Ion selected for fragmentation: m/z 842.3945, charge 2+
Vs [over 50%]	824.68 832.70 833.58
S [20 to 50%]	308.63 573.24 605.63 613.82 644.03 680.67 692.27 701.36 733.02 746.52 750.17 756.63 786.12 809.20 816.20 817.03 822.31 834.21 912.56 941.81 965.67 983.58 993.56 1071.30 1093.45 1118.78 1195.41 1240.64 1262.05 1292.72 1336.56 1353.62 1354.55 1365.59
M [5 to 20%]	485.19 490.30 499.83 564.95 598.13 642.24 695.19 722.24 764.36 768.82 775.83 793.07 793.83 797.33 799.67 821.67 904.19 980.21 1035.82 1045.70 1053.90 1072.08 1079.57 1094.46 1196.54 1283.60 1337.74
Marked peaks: 692.27 y7, 983.58 y10 +GSF, 1353.62 y14, 573.24 b6, 701.36 b7 +Q, 1079.57 b11, 1365.59 b14 +GQT, 1093.45 y11-H2O, 1336.56 y14-NH3, 834.21 parent-NH3^2, 1337.74 y14-NH3 13C, 1354.55 y14 13C
Peptide: SSRGGQQGSFSGQTSGR
Confidence: good, 90%
Formula: C65H106N26O27
Monoisotopic mass: 1682.7721 Da
Source protein: Hornerin (Hrnr, Q8VHD8)
Stretches of unproven order: S1-R3, G4-Q6, G8-F10, G12-T14, S15-R17

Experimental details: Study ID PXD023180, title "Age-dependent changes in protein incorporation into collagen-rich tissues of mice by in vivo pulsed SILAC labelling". Origin (species): Mus musculus. Experimental condition: treatment: pulsed SILAC heavy lysine diet. Proteins were subjected to digestion with trypsin. The spectra were recorded with CID fragmentation. Fragments were measured at unit resolution, so match them within 0.5 m/z.